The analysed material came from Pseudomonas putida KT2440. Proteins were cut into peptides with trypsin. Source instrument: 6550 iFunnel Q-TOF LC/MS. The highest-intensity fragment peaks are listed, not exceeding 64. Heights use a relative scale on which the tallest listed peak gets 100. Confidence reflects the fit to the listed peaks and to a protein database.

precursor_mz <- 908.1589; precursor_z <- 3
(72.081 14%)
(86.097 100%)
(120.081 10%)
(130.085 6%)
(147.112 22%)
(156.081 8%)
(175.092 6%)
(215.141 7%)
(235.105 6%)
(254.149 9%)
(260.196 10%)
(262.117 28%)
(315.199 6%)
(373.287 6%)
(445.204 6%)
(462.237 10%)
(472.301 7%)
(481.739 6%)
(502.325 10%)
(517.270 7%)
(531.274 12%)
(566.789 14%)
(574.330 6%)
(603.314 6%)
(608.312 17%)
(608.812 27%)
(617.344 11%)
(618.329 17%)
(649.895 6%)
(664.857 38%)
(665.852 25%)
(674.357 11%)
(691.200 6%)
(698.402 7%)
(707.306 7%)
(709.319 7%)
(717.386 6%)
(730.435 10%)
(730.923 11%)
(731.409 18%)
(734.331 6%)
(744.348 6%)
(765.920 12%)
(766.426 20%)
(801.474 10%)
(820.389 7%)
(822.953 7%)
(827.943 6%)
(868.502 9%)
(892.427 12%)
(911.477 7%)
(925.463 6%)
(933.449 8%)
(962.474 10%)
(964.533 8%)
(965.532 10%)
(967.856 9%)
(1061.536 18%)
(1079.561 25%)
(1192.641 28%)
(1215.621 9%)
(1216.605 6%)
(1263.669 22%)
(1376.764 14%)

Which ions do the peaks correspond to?
86.097 Imm-L/I; 1192.641 y10; 262.117 b2; 1079.561 y9; 147.112 y1; 1263.669 y11; 1061.536 b10; 72.081 Imm-V; 1376.764 y12; 531.274 y9-H2O²⁺; 617.344 y5; 120.081 Imm-F; 962.474 b9; 801.474 y7; 965.532 y8 M+1; 502.325 y4; 730.435 y6; 260.196 y2; 462.237 b4; 1215.621 b12-H2O; 964.533 y8; 707.306 b6; 820.389 b7; 822.953 y15-NH3²⁺; 445.204 b4-NH3; 1216.605 b12-NH3; 373.287 y3; 130.085 y1-NH3; 235.105 YA internal

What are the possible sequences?
FNLSNMLAAVATLLALDYALDEILK
Confidence: very strong

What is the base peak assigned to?
The identity of the m/z 86.097 peak is Imm-L/I: the immonium ion of leucine or isoleucine.

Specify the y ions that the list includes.
y1, y2, y3, y4, y5, y6, y7, y8, y9, y10, y11 and y12.

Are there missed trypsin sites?
No missed cleavages.

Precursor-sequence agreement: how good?
The m/z should be 908.1627 in theory, so the error is -4.2 ppm.